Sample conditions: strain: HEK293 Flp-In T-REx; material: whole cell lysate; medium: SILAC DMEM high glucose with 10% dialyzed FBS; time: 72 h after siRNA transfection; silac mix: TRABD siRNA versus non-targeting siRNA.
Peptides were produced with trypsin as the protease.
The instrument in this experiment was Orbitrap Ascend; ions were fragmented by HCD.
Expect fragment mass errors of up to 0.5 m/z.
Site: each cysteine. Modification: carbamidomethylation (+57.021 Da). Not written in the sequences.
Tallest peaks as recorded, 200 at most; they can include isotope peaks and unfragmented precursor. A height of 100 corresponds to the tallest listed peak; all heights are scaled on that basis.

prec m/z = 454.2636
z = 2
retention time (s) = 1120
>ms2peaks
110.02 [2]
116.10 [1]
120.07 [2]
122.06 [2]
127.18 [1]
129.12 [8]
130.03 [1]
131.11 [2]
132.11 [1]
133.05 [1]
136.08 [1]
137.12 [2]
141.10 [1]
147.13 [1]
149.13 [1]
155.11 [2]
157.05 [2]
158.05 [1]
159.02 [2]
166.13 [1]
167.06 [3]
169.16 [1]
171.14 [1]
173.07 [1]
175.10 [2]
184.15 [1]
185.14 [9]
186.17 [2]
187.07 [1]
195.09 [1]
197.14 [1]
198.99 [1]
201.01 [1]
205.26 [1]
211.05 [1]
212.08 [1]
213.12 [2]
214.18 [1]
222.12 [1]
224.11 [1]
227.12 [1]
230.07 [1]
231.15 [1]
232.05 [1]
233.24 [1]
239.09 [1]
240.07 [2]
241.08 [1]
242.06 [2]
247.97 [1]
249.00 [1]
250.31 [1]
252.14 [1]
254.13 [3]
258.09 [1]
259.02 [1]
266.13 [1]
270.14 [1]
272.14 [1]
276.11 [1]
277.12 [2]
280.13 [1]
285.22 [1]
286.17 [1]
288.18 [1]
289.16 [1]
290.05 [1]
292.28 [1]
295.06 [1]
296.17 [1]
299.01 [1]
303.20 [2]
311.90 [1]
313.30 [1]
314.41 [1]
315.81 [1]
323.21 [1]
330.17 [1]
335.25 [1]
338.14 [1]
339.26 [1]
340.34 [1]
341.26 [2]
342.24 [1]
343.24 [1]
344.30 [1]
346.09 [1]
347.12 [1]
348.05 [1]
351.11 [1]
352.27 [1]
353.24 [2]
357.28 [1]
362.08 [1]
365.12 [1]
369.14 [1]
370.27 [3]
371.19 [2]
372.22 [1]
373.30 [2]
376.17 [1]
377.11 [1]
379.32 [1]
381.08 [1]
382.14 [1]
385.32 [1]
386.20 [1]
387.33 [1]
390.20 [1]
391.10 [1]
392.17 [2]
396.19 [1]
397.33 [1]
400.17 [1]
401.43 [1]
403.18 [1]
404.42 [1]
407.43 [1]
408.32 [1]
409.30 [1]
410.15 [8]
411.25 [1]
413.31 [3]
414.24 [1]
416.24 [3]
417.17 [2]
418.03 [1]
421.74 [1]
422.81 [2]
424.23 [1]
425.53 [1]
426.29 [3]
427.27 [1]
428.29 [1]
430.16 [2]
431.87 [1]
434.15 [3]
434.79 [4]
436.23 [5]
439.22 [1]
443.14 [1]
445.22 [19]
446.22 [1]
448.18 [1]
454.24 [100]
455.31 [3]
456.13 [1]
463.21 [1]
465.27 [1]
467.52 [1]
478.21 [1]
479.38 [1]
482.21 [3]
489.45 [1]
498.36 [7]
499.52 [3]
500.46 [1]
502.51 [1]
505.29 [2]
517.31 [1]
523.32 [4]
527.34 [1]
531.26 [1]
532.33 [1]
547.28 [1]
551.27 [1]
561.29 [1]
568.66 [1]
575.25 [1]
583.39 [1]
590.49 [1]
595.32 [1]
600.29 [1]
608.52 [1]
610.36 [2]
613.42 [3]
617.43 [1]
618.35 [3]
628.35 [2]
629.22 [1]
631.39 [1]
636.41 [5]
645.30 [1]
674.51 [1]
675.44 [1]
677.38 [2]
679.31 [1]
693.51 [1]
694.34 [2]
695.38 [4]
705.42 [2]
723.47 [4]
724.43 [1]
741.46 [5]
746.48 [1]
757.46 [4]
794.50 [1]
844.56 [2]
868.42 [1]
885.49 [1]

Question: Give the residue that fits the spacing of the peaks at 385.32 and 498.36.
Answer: Gap of 113.04 observed, consistent with residue mass 113.08 for leucine or isoleucine (L/I).

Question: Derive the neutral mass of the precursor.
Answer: (m/z − 1.00728) × 2 = 906.513 Da.

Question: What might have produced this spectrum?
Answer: R(+10)QDLLSR(+10)
Est. probability: 0.99

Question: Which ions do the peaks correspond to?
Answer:
y(1)+ 185.14
y(3)+ 385.32
y(4)+ 498.36
y(5)+ 613.42
y(6)+ 741.46
b(3)+ 410.15
b(4)+ 523.32
b(5)+ 636.41
b(6)+ 723.47
b(2)-H2O+ 277.12
b(3)-H2O+ 392.17
b(4)-H2O+ 505.29
b(5)-H2O+ 618.35
b(6)-H2O+ 705.42
precursor-H2O++ 445.22
b(3)+ isotope 411.25
y(4)+ isotope 499.52
b(6)+ isotope 724.43

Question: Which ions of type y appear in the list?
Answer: y1, y3, y4, y5 and y6.